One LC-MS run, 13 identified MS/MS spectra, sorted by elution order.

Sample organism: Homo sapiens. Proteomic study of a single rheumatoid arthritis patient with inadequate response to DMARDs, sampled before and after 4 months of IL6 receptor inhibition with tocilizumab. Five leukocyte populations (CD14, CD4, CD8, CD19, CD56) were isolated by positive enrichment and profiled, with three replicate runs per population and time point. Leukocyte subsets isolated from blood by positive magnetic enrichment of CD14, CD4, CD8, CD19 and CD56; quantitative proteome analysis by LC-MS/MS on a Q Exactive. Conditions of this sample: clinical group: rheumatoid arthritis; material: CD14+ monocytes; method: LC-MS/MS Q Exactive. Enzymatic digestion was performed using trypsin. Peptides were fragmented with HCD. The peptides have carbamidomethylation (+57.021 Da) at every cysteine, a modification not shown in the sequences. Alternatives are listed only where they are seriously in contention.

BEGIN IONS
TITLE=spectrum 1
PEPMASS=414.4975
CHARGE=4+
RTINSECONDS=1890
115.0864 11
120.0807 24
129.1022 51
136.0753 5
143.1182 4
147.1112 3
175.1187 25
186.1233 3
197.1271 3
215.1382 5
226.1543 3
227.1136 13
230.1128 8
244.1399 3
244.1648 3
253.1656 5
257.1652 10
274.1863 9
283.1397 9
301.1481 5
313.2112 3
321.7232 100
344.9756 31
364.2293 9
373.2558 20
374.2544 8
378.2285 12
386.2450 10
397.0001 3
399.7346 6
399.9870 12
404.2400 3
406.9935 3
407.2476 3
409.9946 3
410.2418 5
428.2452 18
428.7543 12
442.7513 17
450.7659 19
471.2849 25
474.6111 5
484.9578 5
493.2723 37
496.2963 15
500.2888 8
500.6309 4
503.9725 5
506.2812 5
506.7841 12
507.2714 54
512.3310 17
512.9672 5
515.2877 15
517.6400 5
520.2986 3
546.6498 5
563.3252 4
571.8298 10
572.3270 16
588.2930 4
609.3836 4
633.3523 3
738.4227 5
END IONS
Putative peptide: SRLRIEEEIRVVR
Conf.: 99%
Theoretical neutral mass: 1653.9638 Da
Interpreted peaks: y5^2 321.72, b8^2 507.27, y11^3 471.28, y1 175.12, y3 373.26, y7^2 450.77, b10^3 428.25, b7^2 442.75, y4-NH3 512.33, y8^2 515.29, b4-NH3 496.30, b2-NH3 227.11, b6^2 378.23, y9^2 571.83, y6^2 386.25, b4^2 257.17, y2 274.19, y8-H2O^2 506.28, prec-NH3^4 410.24, b6-NH3 738.42, b5-NH3 609.38, b2 244.14, prec-H2O^4 409.99, b10-NH3^2 633.35, y5-NH3^2 313.21

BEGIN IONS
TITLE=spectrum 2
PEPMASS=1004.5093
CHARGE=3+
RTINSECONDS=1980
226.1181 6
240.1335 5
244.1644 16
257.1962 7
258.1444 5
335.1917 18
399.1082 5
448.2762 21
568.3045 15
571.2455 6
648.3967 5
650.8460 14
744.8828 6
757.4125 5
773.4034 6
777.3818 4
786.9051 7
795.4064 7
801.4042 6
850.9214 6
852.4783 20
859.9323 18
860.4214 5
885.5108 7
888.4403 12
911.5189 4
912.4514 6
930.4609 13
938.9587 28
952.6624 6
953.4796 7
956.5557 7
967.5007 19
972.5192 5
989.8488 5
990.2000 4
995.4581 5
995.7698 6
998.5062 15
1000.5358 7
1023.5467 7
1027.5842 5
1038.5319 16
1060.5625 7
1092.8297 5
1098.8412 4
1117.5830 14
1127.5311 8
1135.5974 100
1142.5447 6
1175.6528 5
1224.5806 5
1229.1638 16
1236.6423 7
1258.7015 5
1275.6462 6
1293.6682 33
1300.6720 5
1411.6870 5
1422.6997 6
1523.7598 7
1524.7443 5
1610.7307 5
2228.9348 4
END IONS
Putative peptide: KKQGEVSKAASADSTTEGTPADGFTVLSTK
Conf.: 99%
Theoretical neutral mass: 3010.5095 Da
Interpreted peaks: y11 1135.60, y13 1293.67, b19^2 938.96, y4 448.28, y8 852.48, y9 967.50, b17^2 859.93, y3 335.19, y10 1038.53, prec-H2O^3 998.51, y11^2 568.30, y11-H2O 1117.58, b13^2 650.85, b19-NH3^2 930.46, b18^2 888.44, y12 1236.64, b2 257.20, y15 1523.76, b16^2 795.41, b8 885.51, b9 956.56, b16-NH3^2 786.91, y14 1422.70, b17-H2O^2 850.92, b15^2 744.88, y13-H2O 1275.65, b7 757.41, b25-NH3^2 1224.58, y6 648.40, b10 1027.58, b13 1300.67

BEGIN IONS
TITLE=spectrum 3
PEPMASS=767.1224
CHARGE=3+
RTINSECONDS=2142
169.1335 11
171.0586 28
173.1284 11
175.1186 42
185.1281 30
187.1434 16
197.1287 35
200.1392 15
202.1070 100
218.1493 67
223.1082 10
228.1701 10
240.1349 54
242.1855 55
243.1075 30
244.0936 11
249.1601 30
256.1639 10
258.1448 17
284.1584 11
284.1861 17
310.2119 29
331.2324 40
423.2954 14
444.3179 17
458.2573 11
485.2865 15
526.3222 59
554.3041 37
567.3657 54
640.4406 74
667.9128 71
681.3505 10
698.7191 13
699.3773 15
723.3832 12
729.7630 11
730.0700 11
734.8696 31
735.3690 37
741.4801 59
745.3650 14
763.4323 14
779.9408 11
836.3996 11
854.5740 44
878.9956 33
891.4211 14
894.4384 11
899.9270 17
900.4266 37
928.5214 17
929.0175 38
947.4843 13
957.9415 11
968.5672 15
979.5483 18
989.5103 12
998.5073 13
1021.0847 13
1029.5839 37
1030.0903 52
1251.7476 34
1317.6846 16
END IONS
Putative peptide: IKTTVKESATEEKLTPVLLAK
Conf.: 90%
Theoretical neutral mass: 2298.3410 Da
Interpreted peaks: y6 640.44, y2 218.15, y7 741.48, b5-NH3 526.32, b2 242.19, y19^2 isotope 1030.09, y8 854.57, y3 331.23, b17^2 isotope 929.02, y19^2 1029.58, b16^2 879.00, internal-PVL 310.21, b17^2 928.52, y4 444.32, b12 1317.68, y2-H2O 200.14, internal-PVLL 423.30, y19-NH3^2 1021.08, b13^2 723.38, b14^2 779.94, internal-TVKE 458.26

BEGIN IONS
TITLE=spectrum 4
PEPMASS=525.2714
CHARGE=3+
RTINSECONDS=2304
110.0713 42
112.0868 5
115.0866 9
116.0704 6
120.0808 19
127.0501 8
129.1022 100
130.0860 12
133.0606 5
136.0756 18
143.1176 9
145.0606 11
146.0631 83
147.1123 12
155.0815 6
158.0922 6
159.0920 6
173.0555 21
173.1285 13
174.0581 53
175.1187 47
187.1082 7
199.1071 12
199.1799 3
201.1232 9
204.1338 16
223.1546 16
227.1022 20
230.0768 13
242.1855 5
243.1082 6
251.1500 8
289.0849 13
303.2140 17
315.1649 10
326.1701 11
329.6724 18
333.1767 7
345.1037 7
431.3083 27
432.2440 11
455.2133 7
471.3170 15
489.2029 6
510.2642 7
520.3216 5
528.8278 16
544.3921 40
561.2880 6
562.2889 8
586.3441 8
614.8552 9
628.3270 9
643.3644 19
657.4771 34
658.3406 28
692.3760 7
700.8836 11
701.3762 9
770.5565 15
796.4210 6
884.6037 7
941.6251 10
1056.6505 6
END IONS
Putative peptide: (ac)-MDGGDDGNLIIKKR
Conf.: 99%
Theoretical neutral mass: 1572.7930 Da
Interpreted peaks: a1 146.06, b1 174.06, y1 175.12, y4 544.39, y5 657.48, y3 431.31, internal-DG 173.06, y12^2 643.36, y2 303.21, y9^2 528.83, y6 770.56, y8^2 471.32, internal-DGG 230.08, b2 289.08, y13^2 700.88, internal-DG-CO 145.06, y8 941.63, y11^2 614.86, y10^2 586.34, y7 884.60, internal-DGGD 345.10, y9 1056.65, y1-NH3 158.09, R-NH3 immonium 112.09, internal-IK 242.19, y9-NH3^2 520.32

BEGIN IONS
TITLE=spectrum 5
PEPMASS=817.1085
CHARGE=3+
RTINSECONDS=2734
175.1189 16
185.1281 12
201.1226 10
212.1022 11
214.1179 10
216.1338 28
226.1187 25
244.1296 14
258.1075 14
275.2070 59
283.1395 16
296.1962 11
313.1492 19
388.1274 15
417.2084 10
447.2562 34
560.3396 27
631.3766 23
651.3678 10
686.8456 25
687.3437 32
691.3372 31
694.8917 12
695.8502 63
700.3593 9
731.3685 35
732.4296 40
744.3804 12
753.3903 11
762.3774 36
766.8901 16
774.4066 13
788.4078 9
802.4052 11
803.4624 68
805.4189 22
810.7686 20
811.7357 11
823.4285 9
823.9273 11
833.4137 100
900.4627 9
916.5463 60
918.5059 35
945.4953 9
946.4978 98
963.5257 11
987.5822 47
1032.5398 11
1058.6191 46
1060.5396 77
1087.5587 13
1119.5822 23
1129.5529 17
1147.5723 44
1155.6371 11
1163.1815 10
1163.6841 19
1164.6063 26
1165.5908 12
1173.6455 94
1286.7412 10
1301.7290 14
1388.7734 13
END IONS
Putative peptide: LREYEAALNSKDAALATALGDKK picked at isotope +1
Conf.: 90%
Theoretical neutral mass: 2447.3020 Da
Interpreted peaks: b7 833.41, b8 946.50, y12 1173.65, b9 1060.54, y8 803.46, b12^2 695.85, y9 916.55, y2 275.21, y10 987.58, y11 1058.62, b10 1147.57, y7 732.43, b6 762.38, b13^2 731.37, a8 918.51, y4 447.26, b12-NH3^2 687.34, b5 691.34, internal-SK 216.13, y5 560.34, b12-H2O^2 686.85, y6 631.38, a10 1119.58, a7 805.42, prec-H2O^3 810.77, b10-H2O 1129.55, b14^2 766.89, internal-KD 244.13, internal-DAA 258.11, y13 1301.73, y14 1388.77, b21^2 1087.56, internal-AL 185.13, y14^2 694.89, a9 1032.54, y12-H2O 1155.64, b15^2 isotope 823.93, y13^2 651.37, b7^2 417.21, b15^2 823.43, b17-H2O^2 900.46

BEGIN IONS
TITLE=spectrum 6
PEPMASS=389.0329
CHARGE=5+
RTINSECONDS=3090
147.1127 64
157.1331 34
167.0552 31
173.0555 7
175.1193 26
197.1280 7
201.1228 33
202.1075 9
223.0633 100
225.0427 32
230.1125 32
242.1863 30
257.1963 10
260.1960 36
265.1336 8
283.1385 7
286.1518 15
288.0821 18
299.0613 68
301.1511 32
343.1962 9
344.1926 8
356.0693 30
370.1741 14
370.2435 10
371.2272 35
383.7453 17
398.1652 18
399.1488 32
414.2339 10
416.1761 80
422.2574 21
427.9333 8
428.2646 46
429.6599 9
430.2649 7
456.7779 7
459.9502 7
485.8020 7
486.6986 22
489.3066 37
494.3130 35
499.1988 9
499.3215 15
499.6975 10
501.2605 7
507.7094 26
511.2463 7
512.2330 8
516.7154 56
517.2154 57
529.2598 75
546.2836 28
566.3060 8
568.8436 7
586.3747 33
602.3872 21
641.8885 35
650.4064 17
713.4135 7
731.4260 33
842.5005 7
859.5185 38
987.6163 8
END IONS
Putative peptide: LKGDDLQAIKKELTQIK
Conf.: 99%
Theoretical neutral mass: 1940.1306 Da
Interpreted peaks: internal-KGDD 416.18, b5 529.26, y1 147.11, y7 859.52, y4 489.31, y2 260.20, y3-NH3 371.23, y11-NH3^2 641.89, y8^2 494.31, y10^2 586.37, y6 731.43, internal-KGD 301.15, b2 242.19, y5 602.39, internal-GDD 288.08, y11^2 650.41, internal-IKKE 499.32, y3-H2O 370.24, b4 414.23, internal-LTQ 343.20, y8 987.62, b5^2 265.13, b5-NH3 512.23, y7-NH3 842.50, y6-H2O 713.41, y7^2 430.26, b5-H2O 511.25, y8-NH3^2 485.80

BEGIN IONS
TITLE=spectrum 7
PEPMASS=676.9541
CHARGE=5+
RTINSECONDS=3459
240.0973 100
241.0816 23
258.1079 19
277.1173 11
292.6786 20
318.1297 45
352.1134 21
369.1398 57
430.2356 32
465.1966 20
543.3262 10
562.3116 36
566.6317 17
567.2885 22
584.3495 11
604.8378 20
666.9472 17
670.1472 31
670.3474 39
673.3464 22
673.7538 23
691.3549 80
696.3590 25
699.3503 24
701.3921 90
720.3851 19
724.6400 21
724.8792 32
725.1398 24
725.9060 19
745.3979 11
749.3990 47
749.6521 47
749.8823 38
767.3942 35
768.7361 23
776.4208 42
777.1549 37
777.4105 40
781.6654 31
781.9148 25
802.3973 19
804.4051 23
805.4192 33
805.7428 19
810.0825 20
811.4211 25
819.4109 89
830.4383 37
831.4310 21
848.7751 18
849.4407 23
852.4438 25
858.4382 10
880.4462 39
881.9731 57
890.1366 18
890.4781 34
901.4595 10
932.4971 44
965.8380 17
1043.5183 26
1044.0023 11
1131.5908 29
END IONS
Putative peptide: EQEVNILKKTLEEEAKTHEAQIQEMRQK
Conf.: 90%
Theoretical neutral mass: 3379.7406 Da
Interpreted peaks: b2-H2O 240.10, y6 819.41, y5 691.35, b3-H2O 369.14, y7 932.50, y4 562.31, y22^3 isotope 890.48, y9 1131.59, y21^3 852.44, y11^2 699.35, y14^2 849.44, b2-NH3 241.08, prec-H2O^5 673.35, b2 258.11, y22^3 890.14, y14^3 566.63

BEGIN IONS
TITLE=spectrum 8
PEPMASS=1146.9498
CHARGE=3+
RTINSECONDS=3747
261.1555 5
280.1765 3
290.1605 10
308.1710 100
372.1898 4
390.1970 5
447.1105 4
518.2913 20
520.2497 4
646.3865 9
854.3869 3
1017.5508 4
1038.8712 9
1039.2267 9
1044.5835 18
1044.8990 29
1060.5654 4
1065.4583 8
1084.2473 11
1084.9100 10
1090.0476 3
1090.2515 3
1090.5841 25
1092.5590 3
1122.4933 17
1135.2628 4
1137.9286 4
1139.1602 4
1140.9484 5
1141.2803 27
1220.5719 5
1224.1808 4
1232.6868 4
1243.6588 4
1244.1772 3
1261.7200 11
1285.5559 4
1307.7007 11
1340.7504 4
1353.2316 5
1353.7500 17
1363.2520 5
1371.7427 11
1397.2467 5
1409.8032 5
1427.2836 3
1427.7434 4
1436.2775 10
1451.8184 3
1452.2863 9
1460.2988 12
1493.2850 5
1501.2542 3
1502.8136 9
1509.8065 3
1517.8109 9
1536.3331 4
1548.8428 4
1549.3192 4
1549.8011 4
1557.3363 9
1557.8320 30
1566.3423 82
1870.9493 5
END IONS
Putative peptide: LGHPDTLNQGEFKELVRKDLQNFLKKENK
Conf.: 90%
Theoretical neutral mass: 3437.8419 Da
Interpreted peaks: b3 308.17, y26^2 1566.34, y26-NH3^2 1557.83, prec-NH3^3 1141.28, y4 518.29, y24^2 1460.30, y10 1261.72, b3-H2O 290.16, y5 646.39, y26-H2O^2 1557.34, y25^2 1517.81, b25-H2O^2 1452.29, y3 390.20, y2 261.16, y22^2 1353.23, prec-H2O^3 1140.95, b24^2 1397.25, y18^2 1139.16, b5 520.25, y3-H2O 372.19, y27^3 1090.25, a3 280.18

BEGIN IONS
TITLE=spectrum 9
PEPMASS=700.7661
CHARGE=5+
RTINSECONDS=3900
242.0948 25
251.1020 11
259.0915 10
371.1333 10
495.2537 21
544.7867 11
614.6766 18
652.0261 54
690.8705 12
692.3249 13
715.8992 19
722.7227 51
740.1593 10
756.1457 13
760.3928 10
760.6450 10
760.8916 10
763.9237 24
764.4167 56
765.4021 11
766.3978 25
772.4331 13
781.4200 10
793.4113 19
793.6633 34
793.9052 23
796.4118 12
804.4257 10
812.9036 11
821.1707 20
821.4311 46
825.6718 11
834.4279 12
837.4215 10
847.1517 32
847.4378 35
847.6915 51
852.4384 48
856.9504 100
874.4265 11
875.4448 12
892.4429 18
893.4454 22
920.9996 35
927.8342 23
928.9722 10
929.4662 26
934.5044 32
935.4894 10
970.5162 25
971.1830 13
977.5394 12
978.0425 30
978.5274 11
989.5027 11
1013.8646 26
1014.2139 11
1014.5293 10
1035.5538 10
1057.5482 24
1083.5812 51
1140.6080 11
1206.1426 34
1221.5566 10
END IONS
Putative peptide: ISEMEEELKMLPDLKADNQRLKDENGALIR picked at isotope +1
Conf.: 90%
Theoretical neutral mass: 3497.7858 Da
Interpreted peaks: y15^2 856.95, y17^3 652.03, y19^3 722.72, y19^2 1083.58, y14^2 821.43, y16^2 921.00, y17^2 isotope 978.04, b16^2 929.47, y25^3 970.52, y13^2 763.92, y7 772.43, prec^4 875.44, y17^2 977.54

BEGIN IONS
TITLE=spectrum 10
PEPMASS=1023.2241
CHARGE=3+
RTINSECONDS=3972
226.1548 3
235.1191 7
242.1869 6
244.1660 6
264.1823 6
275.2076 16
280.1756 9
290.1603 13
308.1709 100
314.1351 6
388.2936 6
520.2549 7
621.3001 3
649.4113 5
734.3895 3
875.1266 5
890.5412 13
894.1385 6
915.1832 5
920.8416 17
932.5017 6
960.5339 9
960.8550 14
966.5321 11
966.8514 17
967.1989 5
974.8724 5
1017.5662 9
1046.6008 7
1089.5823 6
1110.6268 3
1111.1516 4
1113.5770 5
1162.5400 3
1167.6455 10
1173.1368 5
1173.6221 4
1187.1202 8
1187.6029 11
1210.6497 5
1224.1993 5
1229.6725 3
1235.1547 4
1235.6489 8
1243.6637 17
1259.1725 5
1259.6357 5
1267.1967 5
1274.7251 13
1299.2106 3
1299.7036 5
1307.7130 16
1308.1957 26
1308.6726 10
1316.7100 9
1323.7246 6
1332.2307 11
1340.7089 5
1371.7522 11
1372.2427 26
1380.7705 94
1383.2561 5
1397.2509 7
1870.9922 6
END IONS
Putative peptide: LGHPDTLNQGEFKELVRKDLQNFLKK
Conf.: 90%
Theoretical neutral mass: 3066.6615 Da
Interpreted peaks: b3 308.17, y23^2 1380.77, y23-NH3^2 1372.24, y23^3 920.84, y2 275.21, y21^2 1274.73, b3-H2O 290.16, y7 890.54, y22^2 1332.23, y24^3 966.53, y23-H2O^2 1371.75, y19^2 1167.65, prec-NH3^3 1017.57, a3 280.18, internal-HP 235.12, y17^2 1046.60, b24^2 1397.25, b5 520.25, b19^2 1089.58, internal-PDT 314.14, y3 388.29, y22-NH3^2 1323.72, internal-LK 242.19, y5 649.41, y20^2 1224.20, b23^2 1340.71, b11 1162.54, b7 734.39, b6 621.30, y18^2 1110.63

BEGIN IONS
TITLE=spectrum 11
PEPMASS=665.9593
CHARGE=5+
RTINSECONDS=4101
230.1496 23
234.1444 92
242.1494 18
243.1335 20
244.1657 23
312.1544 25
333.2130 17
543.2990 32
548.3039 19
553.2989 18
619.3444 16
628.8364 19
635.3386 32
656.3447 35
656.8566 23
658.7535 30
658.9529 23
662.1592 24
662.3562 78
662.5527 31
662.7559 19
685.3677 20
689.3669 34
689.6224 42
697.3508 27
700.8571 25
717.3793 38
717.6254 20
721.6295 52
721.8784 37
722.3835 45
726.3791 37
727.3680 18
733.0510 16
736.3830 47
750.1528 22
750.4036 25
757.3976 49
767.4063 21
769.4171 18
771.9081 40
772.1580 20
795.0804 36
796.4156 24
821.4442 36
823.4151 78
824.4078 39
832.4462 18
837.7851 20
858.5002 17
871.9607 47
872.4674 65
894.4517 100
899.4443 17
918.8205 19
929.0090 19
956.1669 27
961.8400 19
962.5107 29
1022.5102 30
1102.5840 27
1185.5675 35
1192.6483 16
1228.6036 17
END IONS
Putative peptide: QISLEGSVKGIQNDLTKLSKYQASTSNTVSK picked at isotope +1
Conf.: 90%
Theoretical neutral mass: 3323.7573 Da
Interpreted peaks: y9 894.45, y2 234.14, prec-NH3^5 662.36, y8 823.42, y16^2 isotope 872.47, y14^2 757.40, y7 736.38, y16^2 871.96, b14-H2O^2 726.38, y15^2 821.44, y22^3 795.08, y11 1185.57, y6 635.34, prec-NH3^5 isotope 662.55, y10 1022.51, b7-H2O 697.35, b3-NH3 312.15, y13^2 700.86, b8-H2O 796.42, prec-H2O^5 662.16, internal-TK 230.15, y23^3 837.79, internal-LE 243.13, prec-NH3^5 2nd isotope 662.76, y27^3 961.84, y26^3 918.82, y5 548.30, b2 242.15, b5-H2O 553.30, y3 333.21, y17^3 619.34

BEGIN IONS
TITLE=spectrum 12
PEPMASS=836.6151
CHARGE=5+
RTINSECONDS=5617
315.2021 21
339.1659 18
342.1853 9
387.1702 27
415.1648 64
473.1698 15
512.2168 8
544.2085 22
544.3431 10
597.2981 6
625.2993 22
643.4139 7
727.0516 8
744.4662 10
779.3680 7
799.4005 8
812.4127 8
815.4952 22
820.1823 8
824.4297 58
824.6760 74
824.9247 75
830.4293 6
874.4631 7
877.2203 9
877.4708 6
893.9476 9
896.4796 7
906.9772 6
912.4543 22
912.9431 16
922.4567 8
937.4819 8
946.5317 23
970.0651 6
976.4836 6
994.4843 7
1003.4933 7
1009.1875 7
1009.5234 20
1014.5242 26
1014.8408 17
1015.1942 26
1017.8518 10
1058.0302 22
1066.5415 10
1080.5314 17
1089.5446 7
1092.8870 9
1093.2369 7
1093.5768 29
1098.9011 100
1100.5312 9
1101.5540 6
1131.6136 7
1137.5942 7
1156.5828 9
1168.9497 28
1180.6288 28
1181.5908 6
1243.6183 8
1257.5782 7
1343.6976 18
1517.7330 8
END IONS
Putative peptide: (ac)-SMPDAMPLPGVGEELKQAKEIEDAEKYSFMATVTKAPK
Conf.: 90%
Theoretical neutral mass: 4178.0626 Da
Interpreted peaks: y30^3 1098.90, internal-MPDA 415.16, y32^3 1168.95, y11 1180.63, y27^3 1014.52, y9 946.53, y8 815.50, internal-PDAMPL 625.30, b5 544.21, y3 315.20, y12 1343.70, b4 473.17, y5 544.34, y29^3 1066.54, y7 744.47, y16^2 893.95, internal-MPL 342.19, internal-PDAMP 512.22, y6 643.41

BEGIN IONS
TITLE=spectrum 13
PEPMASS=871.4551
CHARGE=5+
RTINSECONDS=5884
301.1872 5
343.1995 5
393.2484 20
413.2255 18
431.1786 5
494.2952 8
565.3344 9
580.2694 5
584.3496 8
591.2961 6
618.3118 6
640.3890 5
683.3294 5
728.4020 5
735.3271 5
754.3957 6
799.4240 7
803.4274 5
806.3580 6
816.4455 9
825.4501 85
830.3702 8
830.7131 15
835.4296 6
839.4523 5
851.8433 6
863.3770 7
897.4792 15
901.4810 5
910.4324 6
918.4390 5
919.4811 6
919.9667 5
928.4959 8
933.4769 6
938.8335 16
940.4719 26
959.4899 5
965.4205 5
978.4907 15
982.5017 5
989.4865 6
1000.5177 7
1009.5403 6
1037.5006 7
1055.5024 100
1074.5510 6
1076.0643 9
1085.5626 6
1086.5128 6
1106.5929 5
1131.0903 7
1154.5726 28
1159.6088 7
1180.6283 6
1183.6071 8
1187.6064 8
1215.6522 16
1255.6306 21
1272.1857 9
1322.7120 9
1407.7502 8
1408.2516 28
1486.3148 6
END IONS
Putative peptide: AVLFCLSEDKKNIILEEGKEILVGDVGQTVDDPYATFVK
Conf.: 90%
Theoretical neutral mass: 4352.2502 Da
Interpreted peaks: y9 1055.50, y7 825.45, y10 1154.57, y8 940.47, y11 1255.63, y3 393.25, y7^2 413.23, b25^3 938.83, b21^2 1215.65, y5 565.33, b14^2 816.45, b22^2 1272.19, y4 494.30, b25^2 1407.75, b16-H2O^2 928.50, y9-H2O 1037.50, y20-H2O^2 1074.55, b5 591.30, y6 728.40, y12-H2O^2 683.33, internal-TVDD 431.18